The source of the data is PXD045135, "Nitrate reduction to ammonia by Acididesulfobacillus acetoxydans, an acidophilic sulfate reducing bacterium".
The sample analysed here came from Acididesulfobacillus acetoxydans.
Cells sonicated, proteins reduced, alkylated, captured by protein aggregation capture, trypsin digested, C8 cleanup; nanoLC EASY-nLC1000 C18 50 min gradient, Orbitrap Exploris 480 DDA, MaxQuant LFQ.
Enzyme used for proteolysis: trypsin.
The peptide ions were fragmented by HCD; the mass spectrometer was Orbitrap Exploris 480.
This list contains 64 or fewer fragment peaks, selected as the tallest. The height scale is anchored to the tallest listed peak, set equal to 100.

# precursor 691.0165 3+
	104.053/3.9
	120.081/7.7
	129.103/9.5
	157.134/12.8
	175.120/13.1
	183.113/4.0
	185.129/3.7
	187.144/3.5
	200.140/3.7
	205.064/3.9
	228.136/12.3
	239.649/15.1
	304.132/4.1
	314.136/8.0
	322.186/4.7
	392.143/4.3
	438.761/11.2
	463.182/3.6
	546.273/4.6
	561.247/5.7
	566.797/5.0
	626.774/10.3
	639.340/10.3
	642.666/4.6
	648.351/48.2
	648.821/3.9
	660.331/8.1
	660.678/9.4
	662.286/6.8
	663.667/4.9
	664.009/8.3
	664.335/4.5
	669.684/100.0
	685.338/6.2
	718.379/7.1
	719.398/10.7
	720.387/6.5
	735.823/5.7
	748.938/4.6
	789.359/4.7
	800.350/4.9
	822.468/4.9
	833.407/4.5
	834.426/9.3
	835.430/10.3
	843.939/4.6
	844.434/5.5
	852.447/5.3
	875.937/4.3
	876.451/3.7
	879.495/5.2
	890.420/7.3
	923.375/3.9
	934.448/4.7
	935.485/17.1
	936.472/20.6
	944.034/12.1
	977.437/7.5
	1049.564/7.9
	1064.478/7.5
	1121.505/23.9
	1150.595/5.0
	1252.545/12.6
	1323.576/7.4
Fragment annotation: parent-64^3 = 669.684, y3^2 = 239.649, y1 = 175.120, b11 = 1252.545, y7^2 = 438.761, b11^2 = 626.774, F immonium = 120.081, parent-17^3 = 685.338, y14-17^2 = 875.937, b3 = 304.132, M immonium = 104.053, b2 = 205.064
Peptide matches:
1. M[+15.9949]GVM[+15.9949]FNRTPEGLLDFRR 0.90
Elemental formula: C89H143N27O26S2 | Precursor error: +6.6 ppm | Bond coverage: 6 of 16 | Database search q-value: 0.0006 | Protein's organism: Acididesulfobacillus acetoxydans | Precursor neutral mass: 2070.028 Da